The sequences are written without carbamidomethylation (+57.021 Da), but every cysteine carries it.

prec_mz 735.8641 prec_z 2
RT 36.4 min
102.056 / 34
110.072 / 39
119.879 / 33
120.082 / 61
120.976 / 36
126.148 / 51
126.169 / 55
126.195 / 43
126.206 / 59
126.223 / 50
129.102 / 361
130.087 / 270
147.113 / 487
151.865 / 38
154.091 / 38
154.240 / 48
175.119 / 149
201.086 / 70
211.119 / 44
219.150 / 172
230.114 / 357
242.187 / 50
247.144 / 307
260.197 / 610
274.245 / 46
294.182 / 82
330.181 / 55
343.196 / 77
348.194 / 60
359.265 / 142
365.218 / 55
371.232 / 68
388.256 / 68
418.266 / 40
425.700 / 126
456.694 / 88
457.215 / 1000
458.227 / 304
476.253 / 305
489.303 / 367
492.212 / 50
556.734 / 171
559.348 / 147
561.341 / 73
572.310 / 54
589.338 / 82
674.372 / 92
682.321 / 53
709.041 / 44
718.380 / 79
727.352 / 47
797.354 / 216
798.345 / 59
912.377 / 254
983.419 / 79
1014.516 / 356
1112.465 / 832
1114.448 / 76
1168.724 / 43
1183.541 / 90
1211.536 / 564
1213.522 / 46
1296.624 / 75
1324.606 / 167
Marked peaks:
147.113: y1 +K
260.197: y2 +I
359.265: y3 +V
559.348: y5 +AE
674.372: y6 +D
1014.516: y9 +PQD
457.215: b4
682.321: b6 +PQ
797.354: b7 +D
912.377: b8 +D
456.694: b8++
983.419: b9 +A
492.212: b9++
1112.465: b10 +E
556.734: b10++
1211.536: b11 +V
1324.606: b12 +I
129.102: y1-H2O
130.087: y1-NH3
242.187: y2-H2O
211.119: b2-NH3
1183.541: a11
1296.624: a12
727.352: p-NH3++
201.086: int(AE)
102.056: immonium E
Best hit: ARNDPQDDAEVIK - firm, 99%
Modified residues: none
Error: +1.8 ppm
Matched intensity: 63%
Backbone bonds with an ion: 8 of 12
Protein: RE18101p (vir-1, Q8SZ36)
Specificity: one end was not made by the enzyme
Stretches of unproven order: A1-D4, P5-Q6

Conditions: The material is from Drosophila melanogaster. Sample conditions: material: flight muscle. Digestion was done with trypsin. These are HCD spectra acquired on Q Exactive HF.